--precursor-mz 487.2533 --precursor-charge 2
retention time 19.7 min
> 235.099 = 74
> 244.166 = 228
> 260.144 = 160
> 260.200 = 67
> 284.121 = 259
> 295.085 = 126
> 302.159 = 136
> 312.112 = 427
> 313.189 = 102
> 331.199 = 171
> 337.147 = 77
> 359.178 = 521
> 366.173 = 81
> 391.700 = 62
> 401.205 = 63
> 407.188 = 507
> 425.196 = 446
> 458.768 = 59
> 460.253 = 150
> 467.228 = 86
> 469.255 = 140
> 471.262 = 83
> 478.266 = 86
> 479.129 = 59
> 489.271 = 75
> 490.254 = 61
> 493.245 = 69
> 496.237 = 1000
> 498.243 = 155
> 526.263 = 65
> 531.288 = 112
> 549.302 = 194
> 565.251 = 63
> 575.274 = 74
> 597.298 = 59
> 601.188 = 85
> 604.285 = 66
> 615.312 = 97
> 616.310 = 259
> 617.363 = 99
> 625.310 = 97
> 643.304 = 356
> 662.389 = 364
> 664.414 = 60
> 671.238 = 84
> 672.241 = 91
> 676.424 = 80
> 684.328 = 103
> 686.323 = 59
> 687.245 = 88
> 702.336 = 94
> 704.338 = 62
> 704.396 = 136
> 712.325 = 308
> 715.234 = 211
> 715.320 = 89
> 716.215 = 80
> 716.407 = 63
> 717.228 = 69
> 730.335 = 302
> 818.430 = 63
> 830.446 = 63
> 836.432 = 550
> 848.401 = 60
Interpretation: HC(+71.04)LAFSPK
ID confidence: 0.99
Next best: none found
Modified residues: propionamide on C2
Error: +7.1 ppm
Matched intensity: 61%
Neutral mass: 972.492 Da
Peak assignments:
> 235.099 = 74 unassigned
> 244.166 = 228 y2
> 260.144 = 160 unassigned
> 260.200 = 67 unassigned
> 284.121 = 259 a2
> 295.085 = 126 unassigned
> 302.159 = 136 unassigned
> 312.112 = 427 b2
> 313.189 = 102 y3-H2O
> 331.199 = 171 y3
> 337.147 = 77 unassigned
> 359.178 = 521 internal-C(+71.04)LA
> 366.173 = 81 unassigned
> 391.700 = 62 unassigned
> 401.205 = 63 unassigned
> 407.188 = 507 b3-H2O
> 425.196 = 446 b3
> 458.768 = 59 unassigned
> 460.253 = 150 y4-H2O
> 467.228 = 86 unassigned
> 469.255 = 140 unassigned
> 471.262 = 83 unassigned
> 478.266 = 86 y4
> 479.129 = 59 unassigned
> 489.271 = 75 unassigned
> 490.254 = 61 unassigned
> 493.245 = 69 unassigned
> 496.237 = 1000 b4
> 498.243 = 155 unassigned
> 526.263 = 65 unassigned
> 531.288 = 112 y5-H2O
> 549.302 = 194 y5
> 565.251 = 63 unassigned
> 575.274 = 74 unassigned
> 597.298 = 59 unassigned
> 601.188 = 85 unassigned
> 604.285 = 66 unassigned
> 615.312 = 97 unassigned
> 616.310 = 259 unassigned
> 617.363 = 99 unassigned
> 625.310 = 97 unassigned
> 643.304 = 356 b5
> 662.389 = 364 y6
> 664.414 = 60 unassigned
> 671.238 = 84 unassigned
> 672.241 = 91 unassigned
> 676.424 = 80 unassigned
> 684.328 = 103 unassigned
> 686.323 = 59 unassigned
> 687.245 = 88 unassigned
> 702.336 = 94 a6
> 704.338 = 62 unassigned
> 704.396 = 136 unassigned
> 712.325 = 308 b6-H2O
> 715.234 = 211 unassigned
> 715.320 = 89 unassigned
> 716.215 = 80 unassigned
> 716.407 = 63 unassigned
> 717.228 = 69 unassigned
> 730.335 = 302 b6
> 818.430 = 63 y7-H2O
> 830.446 = 63 unassigned
> 836.432 = 550 y7
> 848.401 = 60 unassigned

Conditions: Species sampled: Homo sapiens. Sample conditions: material: cerebral cortex; clinical group: chronic traumatic encephalopathy; extract: sarkosyl-insoluble fraction. Digestion of the proteins employed trypsin. Instrument for these spectra: timsTOF Pro.